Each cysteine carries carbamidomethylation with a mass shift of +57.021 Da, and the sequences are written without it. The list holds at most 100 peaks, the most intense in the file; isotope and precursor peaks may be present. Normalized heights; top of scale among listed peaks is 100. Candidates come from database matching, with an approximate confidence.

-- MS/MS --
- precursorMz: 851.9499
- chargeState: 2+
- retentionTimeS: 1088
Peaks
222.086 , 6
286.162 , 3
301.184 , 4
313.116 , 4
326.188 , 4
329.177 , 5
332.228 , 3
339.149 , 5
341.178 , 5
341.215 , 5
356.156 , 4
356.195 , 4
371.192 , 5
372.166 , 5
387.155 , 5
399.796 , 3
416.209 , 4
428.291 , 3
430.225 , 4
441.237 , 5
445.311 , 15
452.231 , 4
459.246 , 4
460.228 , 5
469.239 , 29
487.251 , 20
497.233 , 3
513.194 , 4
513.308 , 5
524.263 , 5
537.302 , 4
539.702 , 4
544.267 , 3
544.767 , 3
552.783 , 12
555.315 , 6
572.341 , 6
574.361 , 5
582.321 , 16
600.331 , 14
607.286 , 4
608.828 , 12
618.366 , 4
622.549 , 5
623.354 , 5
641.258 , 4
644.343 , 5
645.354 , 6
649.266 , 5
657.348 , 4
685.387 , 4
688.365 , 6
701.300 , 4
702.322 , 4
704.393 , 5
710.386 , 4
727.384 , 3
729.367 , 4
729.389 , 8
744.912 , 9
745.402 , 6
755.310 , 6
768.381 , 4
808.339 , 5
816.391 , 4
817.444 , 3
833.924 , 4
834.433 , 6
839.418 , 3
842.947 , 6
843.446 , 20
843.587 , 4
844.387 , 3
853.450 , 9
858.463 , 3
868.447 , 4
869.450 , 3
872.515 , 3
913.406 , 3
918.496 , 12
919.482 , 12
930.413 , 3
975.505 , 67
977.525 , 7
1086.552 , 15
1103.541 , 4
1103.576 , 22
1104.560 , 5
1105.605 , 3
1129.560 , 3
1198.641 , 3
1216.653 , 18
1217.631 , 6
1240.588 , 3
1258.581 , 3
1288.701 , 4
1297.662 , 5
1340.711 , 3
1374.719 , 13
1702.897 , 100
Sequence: GSALSALQGTNEEIGKK (almost certain, 99%)
Chemical formula: C71H123N21O27
Precursor error: -2.6 ppm
Explained intensity: 59%
Order taken from the database: G1-L4, N11-E12, G15-K17
Peak annotations: a4 301.184, b4 329.177, y3 332.228, b5 416.209, y4-NH3 428.291, y4 445.311, b6-H2O 469.239, b6 487.251, a7 572.341, y5 574.361, b7-H2O 582.321, b7 600.331, y11++ 608.828, y12++ 644.343, y6-H2O 685.387, b8-H2O 710.386, b9-NH3 768.381, y7 817.444, precursor-H2O++ 842.947, precursor-NH3++ 843.446, b10-H2O 868.447, b10-H2O 13C 869.450, y8 918.496, y9 975.505, y10-NH3 1086.552, y10 1103.576, b12 1129.560, y11-H2O 1198.641, y11 1216.653, b13-H2O 1240.588, b13 1258.581, y13 1374.719, precursor 1702.897

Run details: Sample origin: Nicotiana benthamiana. Conditions of this sample: material: leaf; treatment: TurboID-EYFP-p14 (bait); extract: streptavidin enrichment of biotinylated proteins; dose: 200 µM biotin; time: 40 h post-infiltration plus 6 h biotin; method: timsTOF Pro 2, DDA. Proteolysis: trypsin.